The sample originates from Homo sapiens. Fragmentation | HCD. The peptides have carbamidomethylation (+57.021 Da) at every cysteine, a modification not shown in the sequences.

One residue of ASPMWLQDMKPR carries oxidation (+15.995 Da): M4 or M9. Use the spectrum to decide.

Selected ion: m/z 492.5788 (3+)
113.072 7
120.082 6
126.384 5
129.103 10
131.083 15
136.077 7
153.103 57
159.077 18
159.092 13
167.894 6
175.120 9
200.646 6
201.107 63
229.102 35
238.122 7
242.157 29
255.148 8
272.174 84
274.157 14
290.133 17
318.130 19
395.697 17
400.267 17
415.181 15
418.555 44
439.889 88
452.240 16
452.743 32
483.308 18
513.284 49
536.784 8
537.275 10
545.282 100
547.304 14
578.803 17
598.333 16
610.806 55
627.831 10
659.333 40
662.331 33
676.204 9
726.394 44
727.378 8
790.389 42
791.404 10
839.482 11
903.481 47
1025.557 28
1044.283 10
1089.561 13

Assigned site M9: ASPMWLQDM[Oxidation]KPR. Looking at y8^2 at 545.282, y6 at 790.389 and y7 at 903.481, the match is with M9, not with M4.

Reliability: 99%
Assignments: 175.120 y1 | 272.174 y2 | 400.267 y3 | 547.304 y4 | 274.157 y4^2 | 662.331 y5 | 790.389 y6 | 395.697 y6^2 | 903.481 y7 | 452.240 y7^2 | 1089.561 y8 | 545.282 y8^2 | 610.806 y9^2 | 659.333 y10^2 | 439.889 y10^3 | 159.077 b2 | 255.148 y2-NH3 | 483.308 y4-CH4SO | 242.157 y4-CH4SO^2 | 598.333 y5-CH4SO | 726.394 y6-CH4SO | 839.482 y7-CH4SO | 1025.557 y8-CH4SO | 513.284 y8-CH4SO^2 | 578.803 y9-CH4SO^2 | 238.122 b3-H2O | 131.083 a2 | 201.107 int. PM-CO | 229.102 int. PM | 290.133 int. MW-CO | 318.130 int. MW | 415.181 int. PMW | 159.092 immonium W